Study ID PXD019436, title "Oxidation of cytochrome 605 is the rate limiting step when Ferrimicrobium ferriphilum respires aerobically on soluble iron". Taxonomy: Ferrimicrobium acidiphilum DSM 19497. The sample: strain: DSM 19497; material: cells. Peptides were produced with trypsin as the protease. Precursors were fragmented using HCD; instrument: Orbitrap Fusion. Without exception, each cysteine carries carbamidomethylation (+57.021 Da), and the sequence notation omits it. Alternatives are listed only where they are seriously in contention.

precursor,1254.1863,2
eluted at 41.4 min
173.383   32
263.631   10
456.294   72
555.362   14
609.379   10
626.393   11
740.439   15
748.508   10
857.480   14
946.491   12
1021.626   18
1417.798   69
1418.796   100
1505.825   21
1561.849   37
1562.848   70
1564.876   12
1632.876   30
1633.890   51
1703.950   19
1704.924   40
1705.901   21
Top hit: VLFETTLAAGSPGQNPAINAVPAIR
ID confidence: 90%
Mass error: +1.5 ppm
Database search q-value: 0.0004
Protein match: Membrane transport protein mmpL8 (mmpL8, A0A0D8FY34)
Protein positions: 518-542
Specificity: one end was not made by the enzyme
Stretches of unproven order: V1-L7, G10-S11, P12-N15, P16-I18, P22-R25
Assigned peaks:
y4: 456.29
y5: 555.36
y6-NH3: 609.38
y6: 626.39
y7: 740.44
b8-H2O: 857.48
y10: 1021.63
y14: 1417.80
y14 13C: 1418.80
y16: 1561.85
y16 13C: 1562.85
y17: 1632.88
y17 13C: 1633.89
y18: 1703.95